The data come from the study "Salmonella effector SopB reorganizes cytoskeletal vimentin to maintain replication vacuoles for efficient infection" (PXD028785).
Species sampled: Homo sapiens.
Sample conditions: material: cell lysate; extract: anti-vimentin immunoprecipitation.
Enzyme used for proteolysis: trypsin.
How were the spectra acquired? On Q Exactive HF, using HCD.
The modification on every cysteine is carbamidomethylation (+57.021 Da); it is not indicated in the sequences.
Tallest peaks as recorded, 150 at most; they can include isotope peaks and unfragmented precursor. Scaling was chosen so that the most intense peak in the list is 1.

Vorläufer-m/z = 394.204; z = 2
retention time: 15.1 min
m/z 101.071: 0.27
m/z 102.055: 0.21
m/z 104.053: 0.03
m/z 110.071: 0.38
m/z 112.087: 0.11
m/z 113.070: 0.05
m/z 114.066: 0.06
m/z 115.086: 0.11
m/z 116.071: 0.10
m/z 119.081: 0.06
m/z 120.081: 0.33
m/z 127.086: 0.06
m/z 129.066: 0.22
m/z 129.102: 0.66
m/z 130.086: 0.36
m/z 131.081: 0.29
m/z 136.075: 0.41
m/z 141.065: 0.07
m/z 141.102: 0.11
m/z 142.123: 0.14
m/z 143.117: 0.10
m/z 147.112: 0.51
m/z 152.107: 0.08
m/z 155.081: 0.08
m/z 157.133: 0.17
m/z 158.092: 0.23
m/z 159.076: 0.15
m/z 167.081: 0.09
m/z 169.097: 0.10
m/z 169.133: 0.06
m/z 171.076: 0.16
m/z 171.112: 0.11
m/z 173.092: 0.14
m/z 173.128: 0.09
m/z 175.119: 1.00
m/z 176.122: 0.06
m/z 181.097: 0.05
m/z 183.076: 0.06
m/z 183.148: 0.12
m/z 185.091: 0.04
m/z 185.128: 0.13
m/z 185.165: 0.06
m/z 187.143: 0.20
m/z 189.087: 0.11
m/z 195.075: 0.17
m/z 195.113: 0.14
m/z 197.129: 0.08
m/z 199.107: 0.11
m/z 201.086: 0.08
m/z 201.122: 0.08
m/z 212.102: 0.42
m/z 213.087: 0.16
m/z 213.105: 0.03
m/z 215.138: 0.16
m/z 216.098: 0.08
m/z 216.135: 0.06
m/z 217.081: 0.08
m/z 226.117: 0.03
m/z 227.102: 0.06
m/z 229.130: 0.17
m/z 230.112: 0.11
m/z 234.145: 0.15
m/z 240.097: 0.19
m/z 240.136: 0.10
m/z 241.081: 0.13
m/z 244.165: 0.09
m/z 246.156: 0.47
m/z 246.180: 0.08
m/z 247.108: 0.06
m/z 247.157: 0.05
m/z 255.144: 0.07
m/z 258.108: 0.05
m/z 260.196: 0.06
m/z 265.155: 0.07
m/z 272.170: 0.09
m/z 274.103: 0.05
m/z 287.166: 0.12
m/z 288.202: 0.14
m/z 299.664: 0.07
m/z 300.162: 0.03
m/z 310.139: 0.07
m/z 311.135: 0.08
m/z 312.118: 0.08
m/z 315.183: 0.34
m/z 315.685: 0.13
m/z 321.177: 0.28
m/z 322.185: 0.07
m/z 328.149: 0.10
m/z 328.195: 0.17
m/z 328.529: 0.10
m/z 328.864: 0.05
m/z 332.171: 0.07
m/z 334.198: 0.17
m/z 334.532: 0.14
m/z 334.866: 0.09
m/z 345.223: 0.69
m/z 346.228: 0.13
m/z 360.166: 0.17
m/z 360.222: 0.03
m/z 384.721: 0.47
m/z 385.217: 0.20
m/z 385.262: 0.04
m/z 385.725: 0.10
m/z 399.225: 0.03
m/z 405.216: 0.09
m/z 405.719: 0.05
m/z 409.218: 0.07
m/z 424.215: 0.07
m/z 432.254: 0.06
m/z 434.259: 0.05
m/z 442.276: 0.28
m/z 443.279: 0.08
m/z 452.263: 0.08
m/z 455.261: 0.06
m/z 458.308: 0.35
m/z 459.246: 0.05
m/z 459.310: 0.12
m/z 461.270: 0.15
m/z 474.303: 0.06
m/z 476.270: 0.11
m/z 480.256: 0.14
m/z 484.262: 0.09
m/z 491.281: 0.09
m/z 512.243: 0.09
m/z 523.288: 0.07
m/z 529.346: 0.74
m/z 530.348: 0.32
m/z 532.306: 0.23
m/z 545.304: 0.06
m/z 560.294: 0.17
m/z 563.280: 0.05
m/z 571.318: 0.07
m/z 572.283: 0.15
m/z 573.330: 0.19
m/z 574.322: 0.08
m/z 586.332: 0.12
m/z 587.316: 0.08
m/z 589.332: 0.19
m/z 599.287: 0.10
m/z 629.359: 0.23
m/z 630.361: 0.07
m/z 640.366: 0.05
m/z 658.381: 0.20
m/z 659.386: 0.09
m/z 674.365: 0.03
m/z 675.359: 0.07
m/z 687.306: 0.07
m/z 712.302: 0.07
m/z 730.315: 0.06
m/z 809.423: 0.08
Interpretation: not identified
Precursor neutral mass: 786.393 Da